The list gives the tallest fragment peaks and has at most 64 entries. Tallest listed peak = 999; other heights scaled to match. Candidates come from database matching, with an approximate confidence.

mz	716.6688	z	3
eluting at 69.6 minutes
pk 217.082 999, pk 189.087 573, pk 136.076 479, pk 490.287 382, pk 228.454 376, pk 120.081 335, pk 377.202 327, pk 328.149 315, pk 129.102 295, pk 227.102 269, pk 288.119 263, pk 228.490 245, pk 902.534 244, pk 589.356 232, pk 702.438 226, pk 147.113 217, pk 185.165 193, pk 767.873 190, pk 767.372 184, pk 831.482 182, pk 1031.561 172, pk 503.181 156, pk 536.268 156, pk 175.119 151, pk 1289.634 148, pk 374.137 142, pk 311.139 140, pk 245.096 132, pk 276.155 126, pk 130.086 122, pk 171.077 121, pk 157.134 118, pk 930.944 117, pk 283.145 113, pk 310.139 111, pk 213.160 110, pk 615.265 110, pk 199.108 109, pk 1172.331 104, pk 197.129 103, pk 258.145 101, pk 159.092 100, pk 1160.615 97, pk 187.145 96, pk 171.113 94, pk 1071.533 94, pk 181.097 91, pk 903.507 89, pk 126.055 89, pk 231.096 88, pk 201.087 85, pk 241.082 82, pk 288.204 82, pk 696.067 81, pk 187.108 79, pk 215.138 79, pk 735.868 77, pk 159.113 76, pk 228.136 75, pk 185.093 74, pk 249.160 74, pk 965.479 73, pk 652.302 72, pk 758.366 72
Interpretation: SEAPETPM(ox)EEEAELVLTEK
Conf.: 0.99
Calculated monoisotopic mass: 2146.9828 Da
Precursor error: +0.8 ppm
Bond coverage: 12 of 18
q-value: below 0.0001
Organism: Homo sapiens
Order not shown by the fragments: S1-E2, P4-T6, P7-E9, E11-A12
Fragment annotation:
pk 217.082 999 [b2], pk 189.087 573 [a2], pk 136.076 479 [?], pk 490.287 382 [y4], pk 228.454 376 [?], pk 120.081 335 [?], pk 377.202 327 [y3], pk 328.149 315 [PET internal], pk 129.102 295 [y1-H2O], pk 227.102 269 [PE internal], pk 288.119 263 [b3], pk 228.490 245 [?], pk 902.534 244 [?], pk 589.356 232 [y5], pk 702.438 226 [y6], pk 147.113 217 [y1], pk 185.165 193 [LV-CO internal], pk 767.873 190 [y13²⁺ M+1], pk 767.372 184 [y13²⁺], pk 831.482 182 [y7], pk 1031.561 172 [y9], pk 503.181 156 [PM(ox)EE internal], pk 536.268 156 [?], pk 175.119 151 [?], pk 1289.634 148 [?], pk 374.137 142 [PM(ox)E internal], pk 311.139 140 [?], pk 245.096 132 [PM(ox) internal], pk 276.155 126 [y2], pk 130.086 122 [y1-NH3], pk 171.077 121 [?], pk 157.134 118 [?], pk 930.944 117 [y16²⁺], pk 283.145 113 [?], pk 310.139 111 [PET-H2O internal], pk 213.160 110 [LV internal], pk 615.265 110 [b6], pk 199.108 109 [TP internal], pk 1172.331 104 [?], pk 197.129 103 [LT-H2O internal], pk 258.145 101 [y2-H2O], pk 159.092 100 [?], pk 1160.615 97 [y10], pk 187.145 96 [LT-CO internal], pk 171.113 94 [TP-CO internal], pk 1071.533 94 [?], pk 181.097 91 [TP-H2O internal], pk 903.507 89 [?], pk 126.055 89 [?], pk 231.096 88 [ET internal], pk 201.087 85 [EA internal], pk 241.082 82 [?], pk 288.204 82 [?], pk 696.067 81 [?], pk 187.108 79 [?], pk 215.138 79 [LT internal], pk 735.868 77 [?], pk 159.113 76 [?], pk 228.136 75 [?], pk 185.093 74 [?], pk 249.160 74 [?], pk 965.479 73 [?], pk 652.302 72 [?], pk 758.366 72 [y13-H2O²⁺]

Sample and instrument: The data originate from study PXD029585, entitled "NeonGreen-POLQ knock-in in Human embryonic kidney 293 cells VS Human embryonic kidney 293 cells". The sample is from Homo sapiens. Experimental condition: strain: HEK-293T; material: nuclear extract; extract: mNeonGreen-Trap immunoprecipitation. Cleavage enzyme: trypsin. Acquisition: HCD on Orbitrap Exploris 480.